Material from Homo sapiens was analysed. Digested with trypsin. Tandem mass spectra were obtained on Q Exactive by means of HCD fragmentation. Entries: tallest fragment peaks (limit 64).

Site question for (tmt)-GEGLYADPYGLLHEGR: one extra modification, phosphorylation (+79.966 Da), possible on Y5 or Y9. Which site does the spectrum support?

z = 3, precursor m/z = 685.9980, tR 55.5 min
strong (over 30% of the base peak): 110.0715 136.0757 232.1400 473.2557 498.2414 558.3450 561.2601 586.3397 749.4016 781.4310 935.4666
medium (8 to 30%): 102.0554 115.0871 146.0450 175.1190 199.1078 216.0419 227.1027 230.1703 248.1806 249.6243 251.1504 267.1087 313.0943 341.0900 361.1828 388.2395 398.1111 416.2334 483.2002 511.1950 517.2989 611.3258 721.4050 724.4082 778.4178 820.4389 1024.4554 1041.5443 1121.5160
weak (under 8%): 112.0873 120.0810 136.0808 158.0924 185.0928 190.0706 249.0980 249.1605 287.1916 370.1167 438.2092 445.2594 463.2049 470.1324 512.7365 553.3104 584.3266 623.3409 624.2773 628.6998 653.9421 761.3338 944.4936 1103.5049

Site = Y9; peptide = (tmt)-GEGLYADPY(ph)GLLHEGR. A fit to y9²⁺ at 561.2601, b5 at 749.4016 and b7 at 935.4666 is obtained with Y9 and not with Y5.

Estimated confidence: high, 99%
Interpreted peaks: 175.1190 y1, 232.1400 y2, 361.1828 y3, 498.2414 y4, 249.6243 y4²⁺, 611.3258 y5, 724.4082 y6, 781.4310 y7, 1024.4554 y8, 512.7365 y8²⁺, 1121.5160 y9, 561.2601 y9²⁺, 287.1916 b1, 416.2334 b2, 473.2557 b3, 586.3397 b4, 749.4016 b5, 820.4389 b6, 935.4666 b7, 158.0924 y1-NH3, 1103.5049 y9-H2O, 388.2395 a2, 445.2594 a3, 558.3450 a4, 721.4050 a5, 249.0980 HE-H2O internal, 251.1504 LH internal, 267.1087 HE internal, 313.0943 PY(ph)-CO internal, 341.0900 PY(ph) internal, 398.1111 PY(ph)G internal, 511.1950 PY(ph)GL internal, 624.2773 PY(ph)GLL internal, 761.3338 PY(ph)GLLH internal, 102.0554 immonium E, 110.0715 immonium H, 112.0873 immonium R-NH3, 136.0757 immonium Y, 216.0419 immonium Y(ph), 230.1703 intact tag